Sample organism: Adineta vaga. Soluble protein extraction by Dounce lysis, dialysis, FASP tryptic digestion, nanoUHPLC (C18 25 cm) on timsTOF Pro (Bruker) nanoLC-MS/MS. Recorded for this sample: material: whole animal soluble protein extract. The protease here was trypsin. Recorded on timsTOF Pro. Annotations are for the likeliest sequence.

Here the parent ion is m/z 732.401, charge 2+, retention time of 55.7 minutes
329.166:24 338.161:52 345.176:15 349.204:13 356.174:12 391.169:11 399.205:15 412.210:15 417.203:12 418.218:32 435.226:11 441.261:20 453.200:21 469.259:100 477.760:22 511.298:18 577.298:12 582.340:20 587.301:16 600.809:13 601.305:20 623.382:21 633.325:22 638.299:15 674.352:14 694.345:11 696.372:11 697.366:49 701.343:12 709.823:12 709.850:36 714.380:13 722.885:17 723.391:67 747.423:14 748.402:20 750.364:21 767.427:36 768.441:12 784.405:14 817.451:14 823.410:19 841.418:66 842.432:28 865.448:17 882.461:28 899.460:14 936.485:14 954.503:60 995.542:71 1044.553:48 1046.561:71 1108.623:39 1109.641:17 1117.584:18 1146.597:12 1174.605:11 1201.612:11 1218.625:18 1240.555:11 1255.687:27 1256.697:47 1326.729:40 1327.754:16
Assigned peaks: 623.382 = y(5); 767.427 = y(7); 882.461 = y(8); 995.542 = y(9); 1108.623 = y(10); 1255.687 = y(11); 1326.729 = y(12); 356.174 = b(3); 469.259 = b(4); 582.340 = b(5); 697.366 = b(6); 784.405 = b(7); 841.418 = b(8); 954.503 = b(9); 477.760 = b(9)^2; 1117.584 = b(10); 1218.625 = b(11); 338.161 = b(3)-H2O; 823.410 = b(8)-H2O; 412.210 = b(8)-H2O^2; 936.485 = b(9)-H2O; 600.809 = b(11)-H2O^2; 441.261 = a(4); 723.391 = parent-H2O^2; 435.226 = int GLYT
Interpretation: HAFIIDSGLYTVK
Reliability: firm, 99%
Modifications: none
Explained intensity: 53%
Cleavages seen: 11 of 12
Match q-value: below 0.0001
Neutral mass: 1462.787 Da